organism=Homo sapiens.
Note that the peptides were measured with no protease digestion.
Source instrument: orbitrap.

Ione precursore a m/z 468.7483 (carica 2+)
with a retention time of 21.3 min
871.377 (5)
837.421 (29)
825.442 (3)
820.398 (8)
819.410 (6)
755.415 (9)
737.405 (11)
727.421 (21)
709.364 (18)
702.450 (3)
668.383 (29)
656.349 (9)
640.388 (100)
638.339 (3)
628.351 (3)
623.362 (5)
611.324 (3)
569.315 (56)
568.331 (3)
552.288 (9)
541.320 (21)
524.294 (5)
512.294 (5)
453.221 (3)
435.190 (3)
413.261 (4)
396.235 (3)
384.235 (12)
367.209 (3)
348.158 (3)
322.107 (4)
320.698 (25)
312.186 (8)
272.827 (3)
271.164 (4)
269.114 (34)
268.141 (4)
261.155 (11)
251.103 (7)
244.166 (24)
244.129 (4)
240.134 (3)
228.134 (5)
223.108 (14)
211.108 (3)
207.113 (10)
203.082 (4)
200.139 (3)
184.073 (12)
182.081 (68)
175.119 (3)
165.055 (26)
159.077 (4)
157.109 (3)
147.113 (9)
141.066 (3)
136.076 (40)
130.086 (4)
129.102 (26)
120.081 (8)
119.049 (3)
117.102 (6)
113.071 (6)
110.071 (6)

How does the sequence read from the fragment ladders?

With a charge of 2+, the precursor at m/z 468.7483 amounts to 935.482 Da as a neutral molecule.

The y ladder begins at 19.018 (water plus a proton) and is read from the C-terminus:
y1 182.081: +163.063 = Y
y2 269.114: +87.033 = S
y 709.364: +440.250 = a gap of unknown composition
y 837.421: +128.057 = Q
How far from the last y ion to MH+? 99.07 = V

In the b series, reading runs from the N-terminus and begins at a proton (1.007):
b2 228.134: +227.127 = a mass that would fit A + R, or L/I + N, or Q + V
b3 384.235: +156.101 = R
b4 512.294: +128.059 = Q
b5 569.315: +57.021 = G
b6 668.383: +99.068 = V
b7 755.415: +87.032 = S
Subtract the last b ion from the whole peptide (MH+, less water): 163.06 = Y

We match the spectrum to VQRQGVSY, calculated mass 935.482 Da.

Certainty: 99%
Ion assignments:
Imm-Y: 136.08
y1: 182.08
a2: 200.14
b2-NH3: 211.11
b2: 228.13
int. GVS: 244.13
y2-H2O: 251.10
y2: 269.11
b3-NH3: 367.21
b3: 384.24
b4: 512.29
a5: 541.32
b5-NH3: 552.29
b5: 569.32
a6: 640.39
b6: 668.38
y6: 709.36
a7: 727.42
b7-H2O: 737.41
b7: 755.42
y7-H2O: 819.41
y7-NH3: 820.40
y7: 837.42